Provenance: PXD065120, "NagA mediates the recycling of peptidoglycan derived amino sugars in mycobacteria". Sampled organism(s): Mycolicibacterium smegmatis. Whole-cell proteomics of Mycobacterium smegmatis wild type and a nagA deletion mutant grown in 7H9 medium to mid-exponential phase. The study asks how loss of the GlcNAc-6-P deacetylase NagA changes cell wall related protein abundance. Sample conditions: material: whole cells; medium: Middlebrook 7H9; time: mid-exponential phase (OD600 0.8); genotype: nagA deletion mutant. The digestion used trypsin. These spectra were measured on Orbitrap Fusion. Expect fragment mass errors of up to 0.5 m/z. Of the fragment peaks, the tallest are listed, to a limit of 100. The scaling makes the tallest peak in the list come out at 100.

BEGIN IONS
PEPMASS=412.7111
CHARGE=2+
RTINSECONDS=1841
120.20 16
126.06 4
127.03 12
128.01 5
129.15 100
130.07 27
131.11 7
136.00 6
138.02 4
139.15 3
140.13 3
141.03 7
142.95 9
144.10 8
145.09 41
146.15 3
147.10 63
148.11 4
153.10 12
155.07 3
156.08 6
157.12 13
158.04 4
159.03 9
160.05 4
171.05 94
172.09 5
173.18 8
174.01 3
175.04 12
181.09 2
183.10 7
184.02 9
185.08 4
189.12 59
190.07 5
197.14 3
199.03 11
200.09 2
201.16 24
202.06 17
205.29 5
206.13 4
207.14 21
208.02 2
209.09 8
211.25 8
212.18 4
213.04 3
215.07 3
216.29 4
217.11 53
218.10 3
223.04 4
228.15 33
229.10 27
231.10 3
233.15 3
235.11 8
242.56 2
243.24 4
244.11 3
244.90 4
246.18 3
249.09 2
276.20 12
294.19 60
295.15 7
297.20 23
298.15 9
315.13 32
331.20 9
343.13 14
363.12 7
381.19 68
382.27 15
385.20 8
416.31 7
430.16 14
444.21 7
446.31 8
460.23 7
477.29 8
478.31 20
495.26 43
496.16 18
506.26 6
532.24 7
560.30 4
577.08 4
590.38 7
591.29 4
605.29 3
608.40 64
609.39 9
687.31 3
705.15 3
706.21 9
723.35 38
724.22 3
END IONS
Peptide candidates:
- TDLNSFK (confidence 99%)
Precursor mass error: +0.1 ppm
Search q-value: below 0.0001
Fragment ions: imm. F (120.20) | y1-18 (129.15) | y1 (147.10) | a2 (189.12) | b2-18 (199.03) | b2 (217.11) | y2-18 (276.20) | y2 (294.19) | y3 (381.19) | y3 iso1 (382.27) | b4 (444.21) | y4-18 (477.29) | y4 (495.26) | y4 iso1 (496.16) | y5 (608.40) | y5 iso1 (609.39) | y6 (723.35) | y6 iso1 (724.22)